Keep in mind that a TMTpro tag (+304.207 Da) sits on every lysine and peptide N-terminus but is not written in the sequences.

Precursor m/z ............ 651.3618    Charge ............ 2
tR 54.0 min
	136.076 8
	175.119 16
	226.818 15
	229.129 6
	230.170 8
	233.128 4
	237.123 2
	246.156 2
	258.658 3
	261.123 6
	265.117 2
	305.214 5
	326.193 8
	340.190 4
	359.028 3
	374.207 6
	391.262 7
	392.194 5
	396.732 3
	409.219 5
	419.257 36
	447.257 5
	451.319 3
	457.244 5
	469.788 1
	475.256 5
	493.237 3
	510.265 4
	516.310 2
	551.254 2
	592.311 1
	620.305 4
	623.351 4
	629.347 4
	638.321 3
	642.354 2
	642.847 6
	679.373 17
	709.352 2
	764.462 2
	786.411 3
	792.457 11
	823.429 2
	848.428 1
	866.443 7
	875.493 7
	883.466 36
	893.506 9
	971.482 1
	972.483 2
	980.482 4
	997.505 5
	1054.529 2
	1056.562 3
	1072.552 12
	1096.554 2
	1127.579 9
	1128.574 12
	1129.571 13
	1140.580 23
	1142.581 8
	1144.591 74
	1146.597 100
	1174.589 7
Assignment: NPYLTYAR
Est. probability: 99%
PTMs: only the fixed ones
Chemical formula: C54[13C]7H93N13[15N]2O16
Theoretical neutral mass: 1300.7100 Da
Precursor mass error: -0.8 ppm
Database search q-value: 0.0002
Precursor neutral mass: 1300.709 Da
Residues the ladder does not order: none
Annotation: 136.076 [imm(Y)], 175.119 [y1], 229.129 [y2-NH3], 246.156 [y2], 305.214 [tag ion], 374.207 [int. PYL], 391.262 [a1], 392.194 [y3-NH3], 409.219 [y3], 419.257 [b1], 475.256 [int. PYLT], 493.237 [y4-NH3], 510.265 [y4], 516.310 [b2], 623.351 [y5], 638.321 [int. PYLTY], 642.354 [p-H2O++], 642.847 [p-NH3++], 679.373 [b3], 709.352 [int. PYLTYA], 764.462 [a4], 786.411 [y6], 792.457 [b4], 866.443 [y7-NH3], 875.493 [b5-H2O], 883.466 [y7], 893.506 [b5], 1056.562 [b6]

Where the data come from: The sample was digested using trypsin. The peptides were measured on Orbitrap Fusion Lumos.